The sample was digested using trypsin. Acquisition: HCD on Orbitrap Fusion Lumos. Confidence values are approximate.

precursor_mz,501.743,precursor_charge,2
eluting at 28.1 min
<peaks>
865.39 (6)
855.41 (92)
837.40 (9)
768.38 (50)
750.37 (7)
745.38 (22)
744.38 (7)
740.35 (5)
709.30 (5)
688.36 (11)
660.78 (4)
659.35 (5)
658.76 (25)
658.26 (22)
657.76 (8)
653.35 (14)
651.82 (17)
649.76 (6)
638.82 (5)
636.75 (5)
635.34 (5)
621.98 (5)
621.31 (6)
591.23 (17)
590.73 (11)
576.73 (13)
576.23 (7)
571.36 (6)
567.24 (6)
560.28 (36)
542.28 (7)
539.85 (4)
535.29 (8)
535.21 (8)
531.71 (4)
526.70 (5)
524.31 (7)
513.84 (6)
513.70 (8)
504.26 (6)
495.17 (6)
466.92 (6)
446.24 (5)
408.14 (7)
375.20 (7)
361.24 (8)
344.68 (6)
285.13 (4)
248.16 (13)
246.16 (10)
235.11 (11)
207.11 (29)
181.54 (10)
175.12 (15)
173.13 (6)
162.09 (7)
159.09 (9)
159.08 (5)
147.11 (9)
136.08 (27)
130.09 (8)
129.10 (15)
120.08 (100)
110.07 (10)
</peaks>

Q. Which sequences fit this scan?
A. FSDEYLTK
Certainty: 0.99

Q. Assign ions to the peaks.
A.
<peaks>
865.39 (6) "unassigned"
855.41 (92) "y7"
837.40 (9) "y7-H2O"
768.38 (50) "y6"
750.37 (7) "unassigned"
745.38 (22) "unassigned"
744.38 (7) "unassigned"
740.35 (5) "unassigned"
709.30 (5) "unassigned"
688.36 (11) "unassigned"
660.78 (4) "unassigned"
659.35 (5) "unassigned"
658.76 (25) "unassigned"
658.26 (22) "unassigned"
657.76 (8) "unassigned"
653.35 (14) "y5"
651.82 (17) "unassigned"
649.76 (6) "unassigned"
638.82 (5) "unassigned"
636.75 (5) "unassigned"
635.34 (5) "y5-H2O"
621.98 (5) "unassigned"
621.31 (6) "unassigned"
591.23 (17) "unassigned"
590.73 (11) "unassigned"
576.73 (13) "unassigned"
576.23 (7) "unassigned"
571.36 (6) "unassigned"
567.24 (6) "unassigned"
560.28 (36) "unassigned"
542.28 (7) "unassigned"
539.85 (4) "unassigned"
535.29 (8) "unassigned"
535.21 (8) "unassigned"
531.71 (4) "unassigned"
526.70 (5) "unassigned"
524.31 (7) "y4"
513.84 (6) "unassigned"
513.70 (8) "unassigned"
504.26 (6) "unassigned"
495.17 (6) "int SDEY"
466.92 (6) "unassigned"
446.24 (5) "unassigned"
408.14 (7) "int DEY"
375.20 (7) "unassigned"
361.24 (8) "y3"
344.68 (6) "unassigned"
285.13 (4) "unassigned"
248.16 (13) "y2"
246.16 (10) "unassigned"
235.11 (11) "b2"
207.11 (29) "a2"
181.54 (10) "unassigned"
175.12 (15) "unassigned"
173.13 (6) "unassigned"
162.09 (7) "unassigned"
159.09 (9) "unassigned"
159.08 (5) "unassigned"
147.11 (9) "y1"
136.08 (27) "imm. Y"
130.09 (8) "y1-NH3"
129.10 (15) "y1-H2O"
120.08 (100) "imm. F"
110.07 (10) "unassigned"
</peaks>